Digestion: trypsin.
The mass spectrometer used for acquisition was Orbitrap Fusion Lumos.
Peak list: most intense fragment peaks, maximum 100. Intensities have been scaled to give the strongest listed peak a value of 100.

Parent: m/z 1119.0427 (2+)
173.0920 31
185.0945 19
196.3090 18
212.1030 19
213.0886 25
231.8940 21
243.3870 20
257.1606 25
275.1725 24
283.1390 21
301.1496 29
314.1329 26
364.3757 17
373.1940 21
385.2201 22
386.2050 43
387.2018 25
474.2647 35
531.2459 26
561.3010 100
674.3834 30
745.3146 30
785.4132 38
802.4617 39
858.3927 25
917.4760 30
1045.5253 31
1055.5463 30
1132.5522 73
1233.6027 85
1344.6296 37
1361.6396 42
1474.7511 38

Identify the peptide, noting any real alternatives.
TAQTETMLQTSQDQLSAQQK
Reliability: 99%

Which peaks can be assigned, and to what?
561.30: y5 | 1233.60: y11 | 1132.55: y10 | 386.21: y3-NH3 | 1361.64: y12 | 785.41: y7-NH3 | 1474.75: y13 | 1344.63: y12-NH3 | 474.26: y4 | 173.09: b2 | 1045.53: y9 | 674.38: y6 | 745.31: b7-H2O | 917.48: y8 | 301.15: b3 | 531.25: b5 | 858.39: b8-H2O | 257.16: y2-H2O | 275.17: y2 | 385.22: y3-H2O | 283.14: b3-H2O

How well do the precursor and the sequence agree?
Theoretical m/z = 1119.0393, thus error = +3.0 ppm.

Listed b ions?
b2, b3 and b5.

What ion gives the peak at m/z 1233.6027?
That peak, m/z 1233.6027, is y11: the last 11 residues (TSQDQLSAQQK), charge 1+.